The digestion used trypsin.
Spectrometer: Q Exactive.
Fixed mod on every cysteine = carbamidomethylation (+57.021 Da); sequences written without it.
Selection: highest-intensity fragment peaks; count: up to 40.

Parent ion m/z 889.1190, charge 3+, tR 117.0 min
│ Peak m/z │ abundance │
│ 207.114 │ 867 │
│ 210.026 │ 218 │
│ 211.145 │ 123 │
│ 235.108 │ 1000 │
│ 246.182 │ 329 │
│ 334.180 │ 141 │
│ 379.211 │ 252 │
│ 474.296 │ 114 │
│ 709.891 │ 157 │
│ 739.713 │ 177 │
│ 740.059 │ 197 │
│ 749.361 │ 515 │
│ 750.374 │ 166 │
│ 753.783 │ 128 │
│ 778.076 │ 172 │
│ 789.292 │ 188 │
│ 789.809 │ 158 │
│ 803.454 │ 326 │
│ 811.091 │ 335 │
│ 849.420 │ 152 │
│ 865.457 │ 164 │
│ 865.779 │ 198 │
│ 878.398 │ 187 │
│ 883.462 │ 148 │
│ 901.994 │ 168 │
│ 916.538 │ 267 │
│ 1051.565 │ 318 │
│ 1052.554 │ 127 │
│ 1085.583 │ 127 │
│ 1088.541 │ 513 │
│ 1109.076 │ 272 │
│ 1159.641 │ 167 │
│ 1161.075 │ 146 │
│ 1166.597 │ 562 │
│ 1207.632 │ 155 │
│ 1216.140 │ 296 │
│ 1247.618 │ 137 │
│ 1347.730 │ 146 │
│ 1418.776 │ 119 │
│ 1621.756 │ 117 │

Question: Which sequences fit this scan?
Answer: AYVDN[Deamidated]GNKLAAEAGMDKLSLEEVVK (prob. 0.95)

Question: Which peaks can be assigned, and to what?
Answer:
207.114  a2
235.108  b2
246.182  y2
334.180  b3
474.296  y4
709.891  y13²⁺
803.454  y7
811.091  y23³⁺
883.462  p-NH3³⁺
901.994  y17²⁺
916.538  y8
1051.565  y20²⁺
1109.076  y21²⁺
1159.641  y10
1161.075  b22²⁺
1166.597  y22²⁺
1207.632  y23-NH3²⁺
1216.140  y23²⁺
1247.618  b12
1347.730  y12
1418.776  y13
1621.756  b16